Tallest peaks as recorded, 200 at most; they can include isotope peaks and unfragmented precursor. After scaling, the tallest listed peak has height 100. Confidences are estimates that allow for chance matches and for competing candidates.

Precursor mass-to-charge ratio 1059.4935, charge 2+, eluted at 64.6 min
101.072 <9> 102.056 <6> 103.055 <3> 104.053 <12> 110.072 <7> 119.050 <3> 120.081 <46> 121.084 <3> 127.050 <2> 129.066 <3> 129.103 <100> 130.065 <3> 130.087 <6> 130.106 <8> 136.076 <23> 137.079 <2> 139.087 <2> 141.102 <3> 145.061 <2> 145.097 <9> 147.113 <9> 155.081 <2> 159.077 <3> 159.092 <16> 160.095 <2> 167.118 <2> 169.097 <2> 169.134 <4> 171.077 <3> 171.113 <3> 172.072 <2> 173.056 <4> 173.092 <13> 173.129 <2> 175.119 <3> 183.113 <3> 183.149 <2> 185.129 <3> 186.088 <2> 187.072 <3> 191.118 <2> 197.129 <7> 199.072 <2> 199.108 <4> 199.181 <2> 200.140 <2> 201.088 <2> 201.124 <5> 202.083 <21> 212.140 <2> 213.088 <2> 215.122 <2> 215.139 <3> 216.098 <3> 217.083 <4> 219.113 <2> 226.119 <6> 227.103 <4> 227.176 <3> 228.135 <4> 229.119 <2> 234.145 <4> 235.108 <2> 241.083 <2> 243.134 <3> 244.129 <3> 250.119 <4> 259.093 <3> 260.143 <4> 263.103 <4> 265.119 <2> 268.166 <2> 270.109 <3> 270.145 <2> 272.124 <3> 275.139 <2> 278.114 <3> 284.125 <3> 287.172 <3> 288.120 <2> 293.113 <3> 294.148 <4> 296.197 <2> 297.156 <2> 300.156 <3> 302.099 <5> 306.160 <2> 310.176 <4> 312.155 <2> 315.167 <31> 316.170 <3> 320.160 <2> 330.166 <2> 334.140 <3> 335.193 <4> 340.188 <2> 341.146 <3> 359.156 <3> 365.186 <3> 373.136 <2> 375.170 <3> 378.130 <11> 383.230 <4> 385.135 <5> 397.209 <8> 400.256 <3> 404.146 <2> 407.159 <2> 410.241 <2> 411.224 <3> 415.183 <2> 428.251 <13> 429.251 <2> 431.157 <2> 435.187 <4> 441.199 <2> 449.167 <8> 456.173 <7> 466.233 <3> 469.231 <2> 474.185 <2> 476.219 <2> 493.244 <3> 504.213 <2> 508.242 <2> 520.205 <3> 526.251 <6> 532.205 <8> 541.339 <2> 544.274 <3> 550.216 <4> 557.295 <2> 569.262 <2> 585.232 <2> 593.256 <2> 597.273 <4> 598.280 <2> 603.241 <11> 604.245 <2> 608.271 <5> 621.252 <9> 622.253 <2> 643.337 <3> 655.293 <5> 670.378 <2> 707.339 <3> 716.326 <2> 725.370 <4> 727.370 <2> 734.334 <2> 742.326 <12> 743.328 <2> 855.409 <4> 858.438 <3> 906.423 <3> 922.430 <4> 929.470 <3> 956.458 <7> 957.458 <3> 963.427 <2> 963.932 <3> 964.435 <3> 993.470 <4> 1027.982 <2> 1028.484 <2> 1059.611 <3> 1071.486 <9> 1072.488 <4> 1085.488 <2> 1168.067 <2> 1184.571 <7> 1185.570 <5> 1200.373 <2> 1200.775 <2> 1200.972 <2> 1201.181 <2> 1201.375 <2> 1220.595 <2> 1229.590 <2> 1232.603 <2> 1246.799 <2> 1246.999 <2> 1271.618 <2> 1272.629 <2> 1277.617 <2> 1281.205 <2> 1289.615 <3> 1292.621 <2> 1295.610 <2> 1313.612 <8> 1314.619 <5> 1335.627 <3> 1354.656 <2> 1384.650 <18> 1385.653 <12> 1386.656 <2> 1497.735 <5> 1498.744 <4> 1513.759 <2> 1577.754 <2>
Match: TAFDDAIAELDTLSEESYK
Confidence: 99%
Molecular formula: C92H140N20O37; Error: +1.7 ppm; Share of listed intensity explained: 48%; Bond coverage: 17 of 18
Ions assigned: 102.056 = Imm-E, 120.081 = Imm-F, 121.084 = Imm-F+i, 129.103 = y1-H2O, 130.087 = y1-NH3, 130.106 = y1-H2O+i, 136.076 = Imm-Y, 137.079 = Imm-Y+i, 145.097 = a2, 147.113 = y1, 155.081 = b2-H2O, 173.092 = b2, 300.156 = int(DAI), 302.099 = int(DDA), 310.176 = y2, 312.155 = int(LDT-H2O), 320.160 = b3, 330.166 = int(LDT), 334.140 = int(AFD), 378.130 = int(FDD), 397.209 = y3, 415.183 = int(DDAI), 435.187 = b4, 449.167 = int(AFDD), 508.242 = y4-H2O, 526.251 = y4, 532.205 = b5-H2O, 550.216 = b5, 593.256 = a6, 603.241 = b6-H2O, 604.245 = b6-H2O+i, 621.252 = b6, 622.253 = b6+i, 655.293 = y5, 716.326 = b7-H2O, 734.334 = b7, 742.326 = y6, 743.328 = y6+i, 855.409 = y7, 956.458 = y8, 957.458 = y8+i, 1071.486 = y9, 1072.488 = y9+i, 1184.571 = y10, 1185.570 = y10+i, 1295.610 = y11-H2O, 1313.612 = y11, 1314.619 = y11+i, 1384.650 = y12, 1385.653 = y12+i, 1386.656 = y12+2i, 1497.735 = y13, 1498.744 = y13+i

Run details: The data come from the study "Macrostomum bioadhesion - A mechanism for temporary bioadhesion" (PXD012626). This one is from Macrostomum lignano. Experimental condition: strain: DV1; material: tail tissue; extract: deglycosylated. Proteolysis: trypsin. Data were collected with HCD fragmentation on Q Exactive.